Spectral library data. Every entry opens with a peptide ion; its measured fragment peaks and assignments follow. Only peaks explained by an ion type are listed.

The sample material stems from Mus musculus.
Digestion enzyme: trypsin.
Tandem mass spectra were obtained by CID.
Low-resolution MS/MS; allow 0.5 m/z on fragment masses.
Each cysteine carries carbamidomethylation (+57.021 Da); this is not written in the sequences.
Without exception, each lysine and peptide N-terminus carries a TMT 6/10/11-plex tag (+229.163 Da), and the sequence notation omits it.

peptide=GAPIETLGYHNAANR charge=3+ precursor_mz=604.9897
341.6 0.14 y6++ / 399.8 0.11 b6++
423.2 0.09 y7++ / 431.1 0.08 y4
451.7 0.18 y8++ / 508.2 0.13 y9++
527.1 0.03 y5-H2O / 545.2 0.27 y5
546.1 0.04 y5 iso1 / 558.7 0.25 y10++
568.2 0.17 b4 / 599.1 1.00 prec-H2O+++
634.8 0.21 b10++ / 682.2 0.31 y6
691.8 0.11 b11++ / 697.2 0.21 b5
698.1 0.03 b5 iso1 / 727.2 0.09 b12++
780.3 0.09 b6-H2O / 798.3 0.18 b6
799.3 0.04 b6 iso1 / 845.2 0.12 y7
902.2 0.32 y8 / 903.1 0.08 y8 iso1
911.4 0.06 b7 / 912.3 0.03 b7 iso1
968.3 0.11 b8
Probability: 99%

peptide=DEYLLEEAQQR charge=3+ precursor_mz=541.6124
175.1 0.06 y1 / 303.2 0.27 y2
316.3 0.05 y5++ / 371.7 0.09 y6-H2O++
380.7 0.16 y6++ / 414.2 0.07 y3-NH3
431.2 0.44 y3 / 432.3 0.74 b5++
437.3 0.25 y7++ / 493.9 0.03 y8++
496.7 0.74 b6++ / 502.2 0.40 y4
503.3 0.06 y4 iso1 / 535.6 0.27 prec-H2O+++
561.3 0.66 b7++ / 596.8 1.00 b8++
631.2 0.41 y5 / 632.2 0.08 y5 iso1
637.2 0.14 b3 / 638.2 0.02 b3 iso1
639.9 0.05 y10++ / 660.8 0.11 b9++
724.9 0.18 b10++ / 750.3 0.72 b4
751.4 0.09 b4 iso1 / 760.3 0.42 y6
863.3 0.40 b5 / 864.4 0.08 b5 iso1
873.3 0.07 y7 / 992.3 0.11 b6
993.5 0.02 b6 iso1 / 1121.5 0.03 b7
Probability: 99%

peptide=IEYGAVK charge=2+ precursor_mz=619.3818
315.3 0.22 a1 / 343.3 0.47 b1
376.2 0.69 y1 / 377.2 0.10 y1 iso1
472.3 1.00 b2 / 473.2 0.10 b2 iso1
475.3 0.27 y2 / 546.3 0.17 y3
607.2 0.54 a3 / 610.4 0.94 prec-H2O++
635.2 0.24 b3 / 692.3 0.22 b4
763.2 0.43 b5 / 764.3 0.07 b5 iso1
766.3 0.88 y5 / 767.2 0.16 y5 iso1
862.4 0.46 b6 / 877.5 0.13 y6-H2O
895.4 1.00 y6 / 896.4 0.19 y6 iso1
Probability: 98%